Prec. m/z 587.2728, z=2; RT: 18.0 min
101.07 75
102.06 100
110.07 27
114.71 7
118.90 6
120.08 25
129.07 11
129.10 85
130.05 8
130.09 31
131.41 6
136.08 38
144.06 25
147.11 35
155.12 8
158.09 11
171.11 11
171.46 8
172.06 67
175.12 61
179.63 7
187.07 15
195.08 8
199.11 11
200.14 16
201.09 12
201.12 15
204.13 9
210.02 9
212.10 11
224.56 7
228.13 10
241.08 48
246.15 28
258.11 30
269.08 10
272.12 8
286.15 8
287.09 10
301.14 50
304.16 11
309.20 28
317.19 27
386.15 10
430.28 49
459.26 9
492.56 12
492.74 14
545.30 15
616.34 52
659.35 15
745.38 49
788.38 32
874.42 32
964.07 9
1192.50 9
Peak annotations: {"y1 +R": 175.12, "y2 +A": 246.15, "y3 +A": 317.19, "y4 +I": 430.28, "y5 +D": 545.30, "y6 +A": 616.34, "y7 +E": 745.38, "y8 +E": 874.42, "b1 +[+42.0106]-E": 172.06, "y1-NH3": 158.09, "y9-H2O(2+)": 492.74, "a1": 144.06, "a2": 272.12, "imm(Q)": 101.07, "imm(E)": 102.06}
What it could be:
- [+42.0106]-EQEEADIAAR 0.99
Modifications: acetylation on the N-terminus | Mass error: +0.1 ppm | Share of listed intensity explained: 46% | Species: Homo sapiens | Order taken from the database: none

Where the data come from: The sample was sourced from Homo sapiens. Sample conditions: run type: fraction series; material: post-mortem brain tissue; clinical group: dementia; fraction: ERLIC fraction 19. Digestion was done with trypsin. The fragmentation method was HCD.